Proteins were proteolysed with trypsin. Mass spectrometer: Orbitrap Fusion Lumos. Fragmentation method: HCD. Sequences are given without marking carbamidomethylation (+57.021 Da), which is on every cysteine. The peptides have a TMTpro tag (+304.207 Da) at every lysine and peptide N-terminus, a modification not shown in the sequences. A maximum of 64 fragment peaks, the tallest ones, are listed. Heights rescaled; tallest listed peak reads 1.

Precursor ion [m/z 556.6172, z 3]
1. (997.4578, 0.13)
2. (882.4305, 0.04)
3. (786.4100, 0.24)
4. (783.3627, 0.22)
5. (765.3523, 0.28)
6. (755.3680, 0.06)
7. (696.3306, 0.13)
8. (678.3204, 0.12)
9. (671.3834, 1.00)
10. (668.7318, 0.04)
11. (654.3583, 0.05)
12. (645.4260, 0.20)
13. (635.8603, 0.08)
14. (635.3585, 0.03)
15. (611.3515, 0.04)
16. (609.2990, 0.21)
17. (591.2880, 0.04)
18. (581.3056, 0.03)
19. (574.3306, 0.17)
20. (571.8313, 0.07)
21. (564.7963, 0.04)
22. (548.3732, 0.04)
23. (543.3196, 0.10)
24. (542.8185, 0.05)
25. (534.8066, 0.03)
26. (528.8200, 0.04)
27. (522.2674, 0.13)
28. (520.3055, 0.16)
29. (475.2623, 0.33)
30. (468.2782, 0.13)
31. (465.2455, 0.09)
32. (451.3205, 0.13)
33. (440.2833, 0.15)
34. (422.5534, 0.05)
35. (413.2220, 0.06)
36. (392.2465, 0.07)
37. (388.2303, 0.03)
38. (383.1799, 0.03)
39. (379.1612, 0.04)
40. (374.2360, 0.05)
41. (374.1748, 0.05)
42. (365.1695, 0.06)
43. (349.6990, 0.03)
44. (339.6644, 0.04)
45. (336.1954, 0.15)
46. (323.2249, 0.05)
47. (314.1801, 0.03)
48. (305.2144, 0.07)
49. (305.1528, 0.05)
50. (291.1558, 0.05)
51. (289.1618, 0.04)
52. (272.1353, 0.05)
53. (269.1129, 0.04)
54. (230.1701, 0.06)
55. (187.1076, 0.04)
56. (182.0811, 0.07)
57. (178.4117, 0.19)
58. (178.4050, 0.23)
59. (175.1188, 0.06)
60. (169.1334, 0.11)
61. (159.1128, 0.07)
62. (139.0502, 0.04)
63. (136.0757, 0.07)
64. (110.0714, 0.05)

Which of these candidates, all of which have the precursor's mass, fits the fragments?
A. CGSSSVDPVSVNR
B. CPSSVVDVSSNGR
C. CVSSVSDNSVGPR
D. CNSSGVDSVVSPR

Which one? A, CGSSSVDPVSVNR.

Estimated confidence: 99%
Explained peaks: 159.1128 (int SV-CO) | 175.1188 (y1) | 187.1076 (int SV) | 272.1353 (y2-NH3) | 289.1618 (y2) | 305.2144 (cleaved tag) | 336.1954 (y6 2+) | 388.2303 (y3) | 465.2455 (b1) | 475.2623 (y4) | 522.2674 (b2) | 574.3306 (y5) | 581.3056 (a3) | 591.2880 (b3-H2O) | 609.2990 (b3) | 654.3583 (y6-NH3) | 671.3834 (y6) | 678.3204 (b4-H2O) | 696.3306 (b4) | 755.3680 (a5) | 765.3523 (b5-H2O) | 783.3627 (b5) | 786.4100 (y7) | 882.4305 (b6) | 997.4578 (b7)